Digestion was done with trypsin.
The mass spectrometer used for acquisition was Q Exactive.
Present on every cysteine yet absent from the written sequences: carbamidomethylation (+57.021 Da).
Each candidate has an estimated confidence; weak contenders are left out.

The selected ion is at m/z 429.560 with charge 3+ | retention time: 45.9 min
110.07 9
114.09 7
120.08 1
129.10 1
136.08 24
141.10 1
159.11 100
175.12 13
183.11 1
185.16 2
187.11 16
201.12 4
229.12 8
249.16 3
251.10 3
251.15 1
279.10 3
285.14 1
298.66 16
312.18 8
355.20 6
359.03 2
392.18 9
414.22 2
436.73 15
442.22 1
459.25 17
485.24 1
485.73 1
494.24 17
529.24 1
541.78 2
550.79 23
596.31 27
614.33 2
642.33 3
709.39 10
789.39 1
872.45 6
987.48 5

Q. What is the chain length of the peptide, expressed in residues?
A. Residue count: 10.

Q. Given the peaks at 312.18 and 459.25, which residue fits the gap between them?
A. gap=147.07; residue=phenylalanine (F); residue mass=147.07

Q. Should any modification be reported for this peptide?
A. Nope.

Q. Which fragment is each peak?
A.
110.07: imm H
120.08: imm F
136.08: imm Y
159.11: a2
175.12: y1
187.11: b2
201.12: internal-LD-CO
229.12: internal-LD
251.10: internal-DY-CO
251.15: internal-LH
279.10: internal-DY
285.14: internal-HF
298.66: y4 2+
312.18: y2
355.20: y5 2+
392.18: internal-LDY
414.22: internal-YLH
436.73: y6 2+
442.22: y3-NH3
459.25: y3
485.24: y7-H2O 2+
485.73: y7-NH3 2+
494.24: y7 2+
529.24: internal-DYLH
541.78: y8-H2O 2+
550.79: y8 2+
596.31: y4
709.39: y5
872.45: y6
987.48: y7

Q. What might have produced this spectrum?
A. {"SVLDYLHFHR": "99%"}